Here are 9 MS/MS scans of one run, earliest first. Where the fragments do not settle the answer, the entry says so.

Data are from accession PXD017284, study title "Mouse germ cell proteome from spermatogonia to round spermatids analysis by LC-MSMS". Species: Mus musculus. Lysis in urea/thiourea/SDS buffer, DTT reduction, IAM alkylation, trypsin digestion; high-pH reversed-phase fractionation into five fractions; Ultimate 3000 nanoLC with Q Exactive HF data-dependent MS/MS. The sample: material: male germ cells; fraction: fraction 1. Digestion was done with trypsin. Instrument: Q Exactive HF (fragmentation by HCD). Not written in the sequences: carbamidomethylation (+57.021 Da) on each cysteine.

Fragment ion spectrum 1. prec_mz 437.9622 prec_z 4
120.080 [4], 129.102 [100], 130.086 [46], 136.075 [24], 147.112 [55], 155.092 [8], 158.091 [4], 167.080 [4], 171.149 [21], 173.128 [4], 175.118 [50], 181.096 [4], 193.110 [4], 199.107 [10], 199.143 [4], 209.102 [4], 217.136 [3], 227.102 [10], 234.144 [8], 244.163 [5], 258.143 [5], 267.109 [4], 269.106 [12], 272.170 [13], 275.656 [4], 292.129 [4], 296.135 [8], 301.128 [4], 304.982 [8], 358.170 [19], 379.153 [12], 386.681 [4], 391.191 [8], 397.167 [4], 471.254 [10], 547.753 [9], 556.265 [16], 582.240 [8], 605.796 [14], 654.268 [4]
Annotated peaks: 147.112 [y1 +K]; 471.254 [y8++]; 269.106 [b2 +HM]; 397.167 [b3 +Q]; 582.240 [b5 +AN]; 129.102 [y1-H2O]; 130.086 [y1-NH3]; 358.170 [y3-H2O]; 379.153 [b3-H2O]
Assignment: HMQANPEPPKKN[+0.9840]NDK (prob. 30%); alternatively HMQANPEPPKKNN[+0.9840]DK (prob. 10%)
The fragments leave the site open.
Precursor neutral mass: 1747.820 Da

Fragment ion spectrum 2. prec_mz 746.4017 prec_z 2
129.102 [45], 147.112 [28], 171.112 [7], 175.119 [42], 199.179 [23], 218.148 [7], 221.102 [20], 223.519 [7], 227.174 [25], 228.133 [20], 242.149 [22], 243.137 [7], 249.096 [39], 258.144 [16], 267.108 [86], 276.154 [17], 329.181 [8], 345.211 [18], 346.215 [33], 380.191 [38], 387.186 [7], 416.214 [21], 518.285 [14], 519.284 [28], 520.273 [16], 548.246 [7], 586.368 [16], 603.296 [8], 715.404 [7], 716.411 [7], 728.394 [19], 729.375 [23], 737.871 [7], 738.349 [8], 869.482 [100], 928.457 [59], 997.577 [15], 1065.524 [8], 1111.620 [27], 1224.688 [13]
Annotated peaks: 175.119 [y1 +R]; 586.368 [y5]; 869.482 [y8 +PAD]; 997.577 [y9 +K]; 1111.620 [y10 +N]; 267.108 [b2 +EH]; 380.191 [b3 +I]; 249.096 [b2-H2O]; 228.133 [IN internal]; 242.149 [IQ internal]
Assignment: EHINKPADVIQAR as its M+1 isotope (prob. 99%)
Calculated monoisotopic mass: 1489.8001 Da
Backbone bonds with an ion: 6 of 12
Taxon: Mus musculus
Precursor neutral mass: 1490.789 Da (M+1 peak)

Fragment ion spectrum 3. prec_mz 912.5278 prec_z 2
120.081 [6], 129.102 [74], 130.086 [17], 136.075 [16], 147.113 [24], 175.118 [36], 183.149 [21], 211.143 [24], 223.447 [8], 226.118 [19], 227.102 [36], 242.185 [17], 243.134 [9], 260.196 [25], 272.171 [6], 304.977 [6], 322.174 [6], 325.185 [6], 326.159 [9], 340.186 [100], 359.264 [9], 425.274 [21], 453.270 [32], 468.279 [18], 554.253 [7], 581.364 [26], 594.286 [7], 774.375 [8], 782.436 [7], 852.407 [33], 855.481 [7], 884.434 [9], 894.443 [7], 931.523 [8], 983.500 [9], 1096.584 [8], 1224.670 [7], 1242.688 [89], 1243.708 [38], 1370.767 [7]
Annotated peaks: 147.113 [y1 +K]; 260.196 [y2 +L]; 359.264 [y3 +V]; 1242.688 [y11]; 855.481 [y15++]; 211.143 [b2 +LP]; 340.186 [b3 +E]; 453.270 [b4 +L]; 581.364 [b5 +K]; 782.436 [b14++]; 129.102 [y1-H2O]; 130.086 [y1-NH3]; 242.185 [y2-H2O]; 1224.670 [y11-H2O]; 322.174 [b3-H2O]; 183.149 [a2]; 425.274 [a4]; 227.102 [PE internal]; 243.134 [EL internal]; 468.279 [PELK internal]
Assignment: LPELKPVDKESEVVLK as its M+1 isotope (prob. 99%)
Calculated monoisotopic mass: 1822.0452 Da
Backbone bonds with an ion: 8 of 15
Taxon: Mus musculus
Precursor neutral mass: 1823.041 Da (M+1 peak)

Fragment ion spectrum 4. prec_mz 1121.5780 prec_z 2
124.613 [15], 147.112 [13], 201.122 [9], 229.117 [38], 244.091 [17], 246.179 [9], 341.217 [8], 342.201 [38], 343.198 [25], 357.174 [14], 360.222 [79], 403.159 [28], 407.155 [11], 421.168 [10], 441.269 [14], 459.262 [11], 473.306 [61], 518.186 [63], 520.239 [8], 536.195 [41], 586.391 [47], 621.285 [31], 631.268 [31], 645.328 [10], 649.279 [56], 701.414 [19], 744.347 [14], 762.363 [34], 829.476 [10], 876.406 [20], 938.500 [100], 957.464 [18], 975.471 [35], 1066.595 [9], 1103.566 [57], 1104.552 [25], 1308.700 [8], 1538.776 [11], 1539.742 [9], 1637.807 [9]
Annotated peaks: 459.262 [y4]; 645.328 [y6 +GE]; 938.500 [y9 +PPV]; 1066.595 [y10 +K]; 1308.700 [y12 +NQ]; 1637.807 [y15 +VDD]; 229.117 [b2 +EV]; 342.201 [b3 +I]; 441.269 [b4 +V]; 201.122 [a2]; 244.091 [GEG internal]; 357.174 [GEGL internal]
Assignment: EVIVYVDDNQKPPVGEGLNR as its M+1 isotope (prob. 98%)
Calculated monoisotopic mass: 2240.1437 Da
Backbone bonds with an ion: 9 of 19
Taxon: Mus musculus
Precursor neutral mass: 2241.141 Da (M+1 peak)

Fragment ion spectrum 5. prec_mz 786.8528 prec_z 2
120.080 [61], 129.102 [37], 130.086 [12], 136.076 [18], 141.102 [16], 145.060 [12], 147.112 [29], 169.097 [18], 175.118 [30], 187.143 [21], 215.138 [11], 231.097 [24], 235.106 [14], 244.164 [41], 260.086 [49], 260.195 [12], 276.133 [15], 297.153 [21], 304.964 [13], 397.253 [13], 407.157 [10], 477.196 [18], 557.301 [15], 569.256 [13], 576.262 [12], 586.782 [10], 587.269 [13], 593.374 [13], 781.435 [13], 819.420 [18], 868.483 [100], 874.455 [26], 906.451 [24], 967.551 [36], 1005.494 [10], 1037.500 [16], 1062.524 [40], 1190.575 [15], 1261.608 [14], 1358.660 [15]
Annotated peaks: 147.112 [y1 +K]; 244.164 [y2 +P]; 819.420 [y7]; 906.451 [y8 +S]; 1037.500 [y9 +M]; 145.060 [b2 +SG]; 260.086 [b3 +D]; 407.157 [b4 +F]; 129.102 [y1-H2O]; 130.086 [y1-NH3]; 477.196 [PYTD internal]; 576.262 [PYTDV internal]; 120.080 [imm(F)]; 136.076 [imm(Y)]
Assignment: SGDFQMSPYTDVPK as its M+1 isotope (prob. 99%)
Calculated monoisotopic mass: 1570.6974 Da
Backbone bonds with an ion: 8 of 13
Taxon: Mus musculus
Precursor neutral mass: 1571.691 Da (M+1 peak)

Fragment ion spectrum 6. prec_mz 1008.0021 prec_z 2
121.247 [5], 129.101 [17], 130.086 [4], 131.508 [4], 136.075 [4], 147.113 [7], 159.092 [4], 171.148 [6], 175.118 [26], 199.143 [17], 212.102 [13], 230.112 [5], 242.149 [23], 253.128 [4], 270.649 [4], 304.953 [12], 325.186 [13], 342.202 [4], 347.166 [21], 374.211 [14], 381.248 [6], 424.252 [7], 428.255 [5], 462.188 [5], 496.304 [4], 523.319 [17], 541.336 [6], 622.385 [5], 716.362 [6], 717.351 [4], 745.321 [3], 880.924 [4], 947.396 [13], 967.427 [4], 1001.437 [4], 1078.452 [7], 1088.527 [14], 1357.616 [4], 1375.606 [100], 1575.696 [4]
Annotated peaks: 175.118 [y1 +R]; 347.166 [y3 +GD]; 462.188 [y4 +N[+0.9840]]; 947.396 [y9]; 1078.452 [y10 +M]; 1375.606 [y13 +PTV]; 1575.696 [y15 +TV]; 199.143 [b2 +VV]; 541.336 [b5 +IQT]; 1357.616 [y13-H2O]; 523.319 [b5-H2O]; 622.385 [b6-H2O]; 171.148 [a2]; 212.102 [QT-H2O internal]; 230.112 [QT internal]; 242.149 [IQ internal]
Assignment: VVIQTVPTVMPASTEN[+0.9840]GDR (prob. 90%)
Calculated monoisotopic mass: 2014.0041 Da
Backbone bonds with an ion: 9 of 18
Taxon: Mus musculus
Precursor neutral mass: 2013.990 Da

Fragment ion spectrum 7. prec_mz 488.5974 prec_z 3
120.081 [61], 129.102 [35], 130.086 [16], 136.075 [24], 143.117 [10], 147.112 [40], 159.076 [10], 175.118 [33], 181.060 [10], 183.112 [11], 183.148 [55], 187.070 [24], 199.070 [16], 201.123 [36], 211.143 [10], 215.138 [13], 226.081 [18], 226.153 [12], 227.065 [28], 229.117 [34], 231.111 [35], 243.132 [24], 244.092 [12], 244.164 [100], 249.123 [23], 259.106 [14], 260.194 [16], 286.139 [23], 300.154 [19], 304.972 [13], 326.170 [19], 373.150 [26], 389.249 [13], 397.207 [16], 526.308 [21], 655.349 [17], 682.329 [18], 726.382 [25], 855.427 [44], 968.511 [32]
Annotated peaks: 175.118 [y1 +R]; 389.249 [y3 +TL]; 526.308 [y4 +H]; 655.349 [y5 +E]; 726.382 [y6 +A]; 855.427 [y7 +E]; 968.511 [y8 +I]; 211.143 [b2 +PL]; 326.170 [b3 +D]; 397.207 [b4 +A]; 183.148 [a2]; 286.139 [DAV internal]; 300.154 [LDA internal]
Assignment: PLDAVIEAEHTLR (prob. 99%)
Calculated monoisotopic mass: 1462.7780 Da
Backbone bonds with an ion: 10 of 12
Taxon: Mus musculus
Precursor neutral mass: 1462.770 Da

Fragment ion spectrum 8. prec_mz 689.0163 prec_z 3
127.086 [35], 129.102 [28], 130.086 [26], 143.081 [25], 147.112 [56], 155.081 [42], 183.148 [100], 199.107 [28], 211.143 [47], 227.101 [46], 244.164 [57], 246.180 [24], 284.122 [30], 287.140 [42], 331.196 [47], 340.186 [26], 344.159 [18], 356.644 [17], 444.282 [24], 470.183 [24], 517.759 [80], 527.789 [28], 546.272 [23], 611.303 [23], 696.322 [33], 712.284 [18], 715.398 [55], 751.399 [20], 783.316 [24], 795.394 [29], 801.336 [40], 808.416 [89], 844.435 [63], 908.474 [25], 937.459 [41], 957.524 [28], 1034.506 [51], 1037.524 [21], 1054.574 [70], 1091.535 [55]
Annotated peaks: 147.112 [y1 +K]; 244.164 [y2 +P]; 331.196 [y3 +S]; 444.282 [y4 +I]; 715.398 [y7 +GVD]; 844.435 [y8 +E]; 957.524 [y9 +L]; 1054.574 [y10 +P]; 527.789 [y10++]; 143.081 [b2 +AA]; 801.336 [b9]; 129.102 [y1-H2O]; 130.086 [y1-NH3]; 712.284 [b8-H2O]; 783.316 [b9-H2O]; 340.186 [PLE internal]; 611.303 [PLEGVD internal]
Assignment: AAEN[+0.9840]GAQSAPLPLEGVDISPK (prob. 90%)
Calculated monoisotopic mass: 2064.0375 Da
Backbone bonds with an ion: 10 of 20
Taxon: Mus musculus
Precursor neutral mass: 2064.027 Da

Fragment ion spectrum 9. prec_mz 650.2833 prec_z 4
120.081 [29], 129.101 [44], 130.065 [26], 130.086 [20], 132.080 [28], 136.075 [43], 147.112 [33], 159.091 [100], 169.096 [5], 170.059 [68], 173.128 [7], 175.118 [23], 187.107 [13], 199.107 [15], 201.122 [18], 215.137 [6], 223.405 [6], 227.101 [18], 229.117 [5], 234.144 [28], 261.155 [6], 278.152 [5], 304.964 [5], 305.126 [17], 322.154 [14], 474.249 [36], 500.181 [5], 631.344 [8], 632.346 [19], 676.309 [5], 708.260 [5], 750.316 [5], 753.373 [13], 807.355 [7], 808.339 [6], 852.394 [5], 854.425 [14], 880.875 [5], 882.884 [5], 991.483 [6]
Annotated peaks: 147.112 [y1 +K]; 234.144 [y2 +S]; 753.373 [y7]; 854.425 [y8 +T]; 991.483 [y9 +H]; 129.101 [y1-H2O]; 130.086 [y1-NH3]; 322.154 [a2]; 169.096 [VS-H2O internal]; 187.107 [VS internal]; 199.107 [PE-CO internal]; 201.122 [DL-CO internal]; 227.101 [PE internal]; 229.117 [DL internal]; 120.081 [imm(F)]; 136.075 [imm(Y)]; 159.091 [imm(W)]
Assignment: WYDEYHPEEDLQHTASDFVSK as its M+2 isotope (prob. 80%); alternatively WYDEYHPEEDLQ[+0.9840]HTASDFVSK as its M+1 isotope (prob. 5%)
The 1 Da shift has two readings: isotope or deamidation.
Taxon: Mus musculus
Precursor neutral mass: 2597.104 Da (M+2 peak)